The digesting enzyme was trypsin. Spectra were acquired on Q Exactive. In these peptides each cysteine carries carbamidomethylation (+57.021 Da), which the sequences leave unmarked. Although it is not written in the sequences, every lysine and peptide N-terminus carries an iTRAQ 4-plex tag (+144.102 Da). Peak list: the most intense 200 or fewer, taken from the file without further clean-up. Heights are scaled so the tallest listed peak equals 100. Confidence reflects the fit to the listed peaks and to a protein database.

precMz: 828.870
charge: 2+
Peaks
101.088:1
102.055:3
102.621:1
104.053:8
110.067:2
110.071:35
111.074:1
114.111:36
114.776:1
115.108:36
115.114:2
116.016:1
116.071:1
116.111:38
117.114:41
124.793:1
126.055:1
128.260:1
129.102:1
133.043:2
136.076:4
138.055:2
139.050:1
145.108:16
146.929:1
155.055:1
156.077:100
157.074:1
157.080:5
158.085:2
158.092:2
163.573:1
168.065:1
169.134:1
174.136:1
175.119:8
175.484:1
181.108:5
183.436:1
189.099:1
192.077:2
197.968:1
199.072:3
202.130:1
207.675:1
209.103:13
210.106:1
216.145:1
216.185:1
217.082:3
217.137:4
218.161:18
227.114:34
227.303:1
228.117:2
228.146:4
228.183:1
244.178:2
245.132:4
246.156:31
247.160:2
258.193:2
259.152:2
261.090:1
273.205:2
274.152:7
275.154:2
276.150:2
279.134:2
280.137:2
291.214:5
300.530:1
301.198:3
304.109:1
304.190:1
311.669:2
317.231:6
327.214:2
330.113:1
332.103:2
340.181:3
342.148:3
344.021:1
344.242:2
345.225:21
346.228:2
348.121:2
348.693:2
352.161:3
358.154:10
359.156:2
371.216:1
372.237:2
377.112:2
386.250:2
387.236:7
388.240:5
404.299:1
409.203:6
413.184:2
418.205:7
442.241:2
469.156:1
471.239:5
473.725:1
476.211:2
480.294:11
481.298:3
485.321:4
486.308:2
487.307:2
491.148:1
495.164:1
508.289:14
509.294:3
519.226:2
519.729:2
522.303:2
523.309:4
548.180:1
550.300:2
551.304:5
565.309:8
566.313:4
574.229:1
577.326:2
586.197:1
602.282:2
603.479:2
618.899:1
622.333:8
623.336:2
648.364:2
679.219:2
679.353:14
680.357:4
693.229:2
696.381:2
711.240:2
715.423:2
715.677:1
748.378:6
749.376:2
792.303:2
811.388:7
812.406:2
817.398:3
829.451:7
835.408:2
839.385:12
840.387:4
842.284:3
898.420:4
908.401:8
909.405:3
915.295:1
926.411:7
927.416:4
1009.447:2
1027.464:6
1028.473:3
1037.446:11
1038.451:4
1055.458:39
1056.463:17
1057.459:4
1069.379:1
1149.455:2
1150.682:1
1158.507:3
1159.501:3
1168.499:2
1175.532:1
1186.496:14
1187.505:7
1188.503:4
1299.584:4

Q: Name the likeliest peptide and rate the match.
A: TVYGGGCSEMLMAH
Chance of being right: 99%

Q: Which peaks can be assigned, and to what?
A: 156.08 y1, 117.11 reporter, 1055.46 b9, 116.11 reporter, 115.11 reporter, 114.11 reporter, 110.07 imm(H), 227.11 y2, 246.16 b1, 345.23 b2, 218.16 a1, 1056.46 b9 M+1, 145.11 tag ion, 679.35 b6, 1186.50 b10, 508.29 b3, 209.10 y2-18, 839.39 b7, 1037.45 b9-18, 480.29 a3, 358.15 y3, 622.33 b5, 908.40 b8-18, 104.05 imm(M), 565.31 b4, 926.41 b8, 811.39 a7, 1187.51 b10 M+1, 1027.46 a9, 317.23 a2, 471.24 y4, 157.08 y1 M+1, 1299.58 b11, 1038.45 b9-18 M+1, 680.36 b6 M+1, 566.31 b4 M+1, 245.13 internal ML, 217.14 internal ML-28, 1057.46 b9 M+2, 1188.50 b10 M+2, 840.39 b7 M+1, 927.42 b8 M+1, 898.42 a8, 136.08 imm(Y), 102.06 imm(E), 199.07 internal SE-18, 217.08 internal SE, 509.29 b3 M+1, 1158.51 a10, 1159.50 a10 M+1, 1028.47 a9 M+1, 909.41 b8-18 M+1, 481.30 a3 M+1, 377.11 internal CSE, 602.28 y5, 1168.50 b10-18, 327.21 b2-18, 1149.46 y11, 228.12 y2 M+1, 348.12 internal SEM, 623.34 b5 M+1, 346.23 b2 M+1, 332.10 internal GGGC, 133.04 imm(C(cam)), 115.11 reporter, 247.16 b1 M+1, 359.16 y3 M+1, 210.11 y2-18 M+1, 261.09 internal EM, 330.11 internal SEM-18, 111.07 imm(H) M+1

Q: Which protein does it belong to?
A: T-complex protein 1 subunit beta (Cct2, P80314), residues 406 to 419.